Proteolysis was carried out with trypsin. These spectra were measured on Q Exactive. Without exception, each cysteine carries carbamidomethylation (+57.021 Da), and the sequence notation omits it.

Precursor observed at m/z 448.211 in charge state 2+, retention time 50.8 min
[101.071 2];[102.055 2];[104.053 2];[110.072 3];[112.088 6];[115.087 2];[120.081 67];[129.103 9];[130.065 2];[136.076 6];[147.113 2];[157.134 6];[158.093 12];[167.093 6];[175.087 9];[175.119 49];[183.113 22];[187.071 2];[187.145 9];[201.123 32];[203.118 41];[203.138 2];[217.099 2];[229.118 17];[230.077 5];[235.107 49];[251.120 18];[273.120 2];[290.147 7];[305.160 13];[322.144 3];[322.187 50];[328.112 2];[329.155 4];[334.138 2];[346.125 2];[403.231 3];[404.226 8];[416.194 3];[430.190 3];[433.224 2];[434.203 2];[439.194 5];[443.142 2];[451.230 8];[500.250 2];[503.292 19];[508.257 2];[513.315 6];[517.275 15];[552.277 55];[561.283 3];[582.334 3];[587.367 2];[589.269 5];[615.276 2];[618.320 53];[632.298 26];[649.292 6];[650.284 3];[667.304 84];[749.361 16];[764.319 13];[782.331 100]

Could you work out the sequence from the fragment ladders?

A precursor at m/z 448.211 with charge 2+ means a neutral mass of 894.407 Da.

We read the y series from the C-terminus, starting from water plus a proton (19.018):
y1 175.119: +156.101 = R
y2 322.187: +147.068 = F
y3 451.230: +129.043 = E
y4 552.277: +101.047 = T
y5 667.304: +115.027 = D
y6 782.331: +115.027 = D
MH+ - last y ion: 113.08 = L/I

Match: LDDTEFR, calculated mass 894.408 Da. Caveat: nothing in these steps tells L from I.

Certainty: very high
Assigned peaks:
175.119  y1
322.187  y2
451.230  y3
552.277  y4
667.304  y5
782.331  y6
229.118  b2
158.093  y1-NH3
305.160  y2-NH3
433.224  y3-H2O
434.203  y3-NH3
649.292  y5-H2O
650.284  y5-NH3
764.319  y6-H2O
201.123  a2
328.112  int(DTE-H2O)
346.125  int(DTE)
102.055  imm. E
112.088  imm. R-NH3
120.081  imm. F